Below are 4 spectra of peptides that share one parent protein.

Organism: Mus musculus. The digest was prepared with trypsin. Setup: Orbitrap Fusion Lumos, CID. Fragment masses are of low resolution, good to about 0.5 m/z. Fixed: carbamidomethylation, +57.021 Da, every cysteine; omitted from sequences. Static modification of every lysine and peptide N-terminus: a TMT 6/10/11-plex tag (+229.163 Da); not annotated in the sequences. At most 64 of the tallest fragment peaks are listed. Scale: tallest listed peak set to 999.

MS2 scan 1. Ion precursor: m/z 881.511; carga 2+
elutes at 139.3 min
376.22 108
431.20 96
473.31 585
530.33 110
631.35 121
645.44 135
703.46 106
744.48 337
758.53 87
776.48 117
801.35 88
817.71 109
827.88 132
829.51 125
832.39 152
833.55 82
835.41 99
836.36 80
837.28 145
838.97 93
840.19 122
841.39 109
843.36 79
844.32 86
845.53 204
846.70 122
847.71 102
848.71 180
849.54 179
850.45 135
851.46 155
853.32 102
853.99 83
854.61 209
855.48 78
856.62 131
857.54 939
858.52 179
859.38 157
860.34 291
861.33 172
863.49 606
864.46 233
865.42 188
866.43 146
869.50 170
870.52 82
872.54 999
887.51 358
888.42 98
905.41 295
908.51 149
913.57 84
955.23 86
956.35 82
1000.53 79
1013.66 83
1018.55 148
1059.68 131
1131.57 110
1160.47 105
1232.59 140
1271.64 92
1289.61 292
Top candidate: NSVTLIW[+15.9949]TEPK
P(correct): 0.90
Labelled peaks: 376.22 is y1, 431.20 is b2, 473.31 is y2, 530.33 is b3, 631.35 is b4, 703.46 is y4, 744.48 is b5, 857.54 is b6, 858.52 is b6 13C, 872.54 is p-H2O++, 887.51 is y5-H2O, 905.41 is y5, 1000.53 is y6-H2O, 1018.55 is y6, 1059.68 is b7, 1131.57 is y7, 1232.59 is y8, 1271.64 is b9-H2O, 1289.61 is b9

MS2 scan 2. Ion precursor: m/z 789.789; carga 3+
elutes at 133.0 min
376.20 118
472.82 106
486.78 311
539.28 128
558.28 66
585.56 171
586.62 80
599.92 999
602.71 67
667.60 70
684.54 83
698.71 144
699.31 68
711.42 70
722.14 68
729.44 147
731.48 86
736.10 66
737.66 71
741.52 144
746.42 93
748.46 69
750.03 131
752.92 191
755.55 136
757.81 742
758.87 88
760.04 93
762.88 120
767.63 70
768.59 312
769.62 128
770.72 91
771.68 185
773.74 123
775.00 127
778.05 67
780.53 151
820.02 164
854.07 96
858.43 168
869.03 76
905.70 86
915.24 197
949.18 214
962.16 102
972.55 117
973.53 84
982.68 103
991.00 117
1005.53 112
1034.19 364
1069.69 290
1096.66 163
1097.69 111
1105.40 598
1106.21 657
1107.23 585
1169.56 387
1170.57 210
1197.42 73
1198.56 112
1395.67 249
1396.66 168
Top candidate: AGISGKPEPTIEW[+3.9949]YK
P(correct): 0.90
Labelled peaks: 376.20 is y1, 486.78 is b6++, 539.28 is y2, 558.28 is b4, 585.56 is y7++, 599.92 is b8++, 699.31 is b10++, 711.42 is y3-H2O, 729.44 is y3, 746.42 is b11-H2O++, 755.55 is b11++, 820.02 is b12++, 858.43 is y4, 905.70 is y11++, 915.24 is b13++, 949.18 is y12++, 972.55 is b6, 973.53 is b6 13C, 1005.53 is y13++, 1034.19 is y14++, 1069.69 is b7, 1169.56 is y7, 1170.57 is y7 13C, 1198.56 is b8, 1395.67 is y9, 1396.66 is y9 13C

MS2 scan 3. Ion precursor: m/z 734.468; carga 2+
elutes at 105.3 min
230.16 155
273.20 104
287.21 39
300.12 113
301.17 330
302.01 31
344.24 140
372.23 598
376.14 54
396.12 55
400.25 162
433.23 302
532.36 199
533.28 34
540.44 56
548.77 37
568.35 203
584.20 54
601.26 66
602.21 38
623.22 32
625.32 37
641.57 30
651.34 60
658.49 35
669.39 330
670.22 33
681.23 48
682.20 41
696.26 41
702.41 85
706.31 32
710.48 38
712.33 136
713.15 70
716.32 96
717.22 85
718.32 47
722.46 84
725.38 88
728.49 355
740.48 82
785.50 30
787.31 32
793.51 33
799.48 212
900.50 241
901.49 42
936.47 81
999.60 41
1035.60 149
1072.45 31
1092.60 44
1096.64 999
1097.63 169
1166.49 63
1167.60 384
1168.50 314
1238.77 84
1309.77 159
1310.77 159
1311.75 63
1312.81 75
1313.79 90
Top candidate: AAPVTAPVVGK
P(correct): 0.99
Labelled peaks: 273.20 is a1, 301.17 is b1, 344.24 is a2, 372.23 is b2, 376.14 is y1, 400.25 is y6++, 433.23 is y2, 532.36 is y3, 533.28 is y3 13C, 548.77 is y9++, 568.35 is b4, 651.34 is b5-H2O, 669.39 is b5, 670.22 is b5 13C, 710.48 is y5-H2O, 722.46 is b6-H2O, 725.38 is p-H2O++, 728.49 is y5, 740.48 is b6, 799.48 is y6, 900.50 is y7, 901.49 is y7 13C, 936.47 is b8, 999.60 is y8, 1035.60 is b9, 1092.60 is b10, 1096.64 is y9, 1097.63 is y9 13C, 1167.60 is y10, 1168.50 is y10 13C

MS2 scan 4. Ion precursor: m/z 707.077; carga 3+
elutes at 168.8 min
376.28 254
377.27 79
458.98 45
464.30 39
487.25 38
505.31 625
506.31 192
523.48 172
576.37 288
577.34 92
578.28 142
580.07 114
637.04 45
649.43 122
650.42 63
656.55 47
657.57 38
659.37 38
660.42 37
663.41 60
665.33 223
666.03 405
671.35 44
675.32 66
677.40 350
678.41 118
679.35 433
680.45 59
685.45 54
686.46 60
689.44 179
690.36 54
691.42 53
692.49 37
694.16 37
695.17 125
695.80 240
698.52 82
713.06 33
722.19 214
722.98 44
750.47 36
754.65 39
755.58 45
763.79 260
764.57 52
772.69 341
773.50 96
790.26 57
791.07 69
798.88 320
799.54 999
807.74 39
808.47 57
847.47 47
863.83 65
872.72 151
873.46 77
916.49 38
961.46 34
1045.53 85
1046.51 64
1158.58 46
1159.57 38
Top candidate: PGPPAGPLEINGLTAEK
P(correct): 0.99
Labelled peaks: 376.28 is y1, 377.27 is y1 13C, 505.31 is y2, 506.31 is y2 13C, 523.48 is b9++, 576.37 is y3, 577.34 is y3 13C, 578.28 is b4, 580.07 is b10++, 637.04 is b11++, 649.43 is b5, 650.42 is b5 13C, 665.33 is b12++, 677.40 is y4, 678.41 is y4 13C, 698.52 is y11-H2O++, 722.19 is b13++, 772.69 is b14++, 798.88 is b15-H2O++, 847.47 is y6, 872.72 is b16++, 916.49 is b8, 961.46 is y7, 1045.53 is b9, 1046.51 is b9 13C, 1158.58 is b10, 1159.57 is b10 13C

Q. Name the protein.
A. Titin (Ttn, A2ASS6).